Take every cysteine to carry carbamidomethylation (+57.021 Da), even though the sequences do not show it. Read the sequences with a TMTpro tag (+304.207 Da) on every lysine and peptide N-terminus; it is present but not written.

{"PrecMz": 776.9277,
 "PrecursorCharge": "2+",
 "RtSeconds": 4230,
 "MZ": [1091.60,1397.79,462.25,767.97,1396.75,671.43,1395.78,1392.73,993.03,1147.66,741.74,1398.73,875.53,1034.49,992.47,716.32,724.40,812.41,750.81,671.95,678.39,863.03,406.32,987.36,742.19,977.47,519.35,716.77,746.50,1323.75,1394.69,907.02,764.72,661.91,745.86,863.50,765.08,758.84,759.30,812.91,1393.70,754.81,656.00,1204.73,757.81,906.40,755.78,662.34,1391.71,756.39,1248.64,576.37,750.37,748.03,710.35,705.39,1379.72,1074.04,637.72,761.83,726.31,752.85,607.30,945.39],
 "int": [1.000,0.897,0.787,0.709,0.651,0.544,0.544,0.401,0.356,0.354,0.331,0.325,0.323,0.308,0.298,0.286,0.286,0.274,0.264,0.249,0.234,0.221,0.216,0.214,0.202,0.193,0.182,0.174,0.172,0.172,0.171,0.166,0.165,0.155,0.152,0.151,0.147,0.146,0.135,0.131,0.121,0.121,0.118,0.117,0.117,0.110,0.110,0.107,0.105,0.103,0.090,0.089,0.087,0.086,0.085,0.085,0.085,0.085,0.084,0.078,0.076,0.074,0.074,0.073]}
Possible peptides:
  TLGGLETDLSSR [0.99]
Modified residues: only the fixed ones
Elemental formula: C59[13C]7H114N16[15N]2O24
Precursor error: -1.3 ppm
Intensity explained: 31%
Source protein: Fumarate/succinate/L-aspartate dehydrogenase (KY5_1540c, A0A291Q4V1)
Position in protein: 484-495
Protein's organism: Streptomyces formicae
Observed mass: 1551.841 Da
Order taken from the database: G4-L5, T7-D8, S10-R12
Peak assignments: y4+ (462.25), y6+ +TD (678.39), y9+ +GLE (977.47), y10+ +G (1034.49), y11+ +L (1147.66), b1+ +T (406.32), b2+ +L (519.35), b3+ +G (576.37), b5+ +GL (746.50), b6+ +E (875.53), b8+ +TD (1091.60), b9+ +L (1204.73), precursor-H2O++ (767.97)

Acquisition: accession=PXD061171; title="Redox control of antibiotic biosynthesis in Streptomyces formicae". Sample species: Streptomyces formicae. Sample conditions: material: whole-cell biomass; medium: SFM agar; time: 5 days growth. Cleaved with trypsin. How were the spectra acquired? On Orbitrap Eclipse, using CID. The fragment scans are low resolution (about ±0.5 m/z).